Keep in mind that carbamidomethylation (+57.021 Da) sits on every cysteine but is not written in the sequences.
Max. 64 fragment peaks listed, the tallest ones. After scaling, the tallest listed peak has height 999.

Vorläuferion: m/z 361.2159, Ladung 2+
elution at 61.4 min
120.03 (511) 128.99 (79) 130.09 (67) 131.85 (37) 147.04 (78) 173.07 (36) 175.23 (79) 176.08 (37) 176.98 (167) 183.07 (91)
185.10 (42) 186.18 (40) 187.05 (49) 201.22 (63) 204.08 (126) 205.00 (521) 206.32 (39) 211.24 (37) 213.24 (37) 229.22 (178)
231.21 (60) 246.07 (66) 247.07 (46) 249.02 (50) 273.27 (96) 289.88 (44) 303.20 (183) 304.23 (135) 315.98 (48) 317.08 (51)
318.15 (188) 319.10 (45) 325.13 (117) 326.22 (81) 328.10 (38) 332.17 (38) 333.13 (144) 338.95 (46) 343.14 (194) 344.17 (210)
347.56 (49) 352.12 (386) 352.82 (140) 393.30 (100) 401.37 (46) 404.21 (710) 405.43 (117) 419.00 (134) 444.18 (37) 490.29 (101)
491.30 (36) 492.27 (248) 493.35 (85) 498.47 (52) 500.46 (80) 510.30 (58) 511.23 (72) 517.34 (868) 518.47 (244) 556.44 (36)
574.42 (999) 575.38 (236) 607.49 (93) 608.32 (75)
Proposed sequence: FGLTVGK
Certainty: very high
Competing matches: -
Modifications: none
Calculated mass: 720.4170 Da
Matched intensity: 49%
Cleavages seen: 6 of 6
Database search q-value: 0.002
Species: Thermaerobacillus caldiproteolyticus
Residues the ladder does not order: none
Peak assignments:
574.42: y6
517.34: y5
404.21: y4
205.00: b2
352.12: parent-H2O²⁺
518.47: y5 M+1
318.15: b3
303.20: y3
176.98: a2
204.08: y2
147.04: y1

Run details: Origin (species): Thermaerobacillus caldiproteolyticus. Secreted proteases of a thermophilic deep-sea hydrothermal vent bacterium were surveyed to understand its role in organic nitrogen degradation. The strain was grown in casein medium and the culture supernatant proteome was analysed in a single run. Sample conditions: strain: 1A02591; material: culture supernatant (secretome); medium: casein medium (0.3% casein, 0.2% yeast extract, artificial seawater, pH 7.5); time: 12 h growth at 55°C; extract: TCA/acetone precipitated proteins, trypsin digest; genome: JAEILW000000000. Proteolytic enzyme: trypsin. Data were collected with CID fragmentation on LTQ Orbitrap Elite. MS2 resolution: low (0.5 m/z tolerance).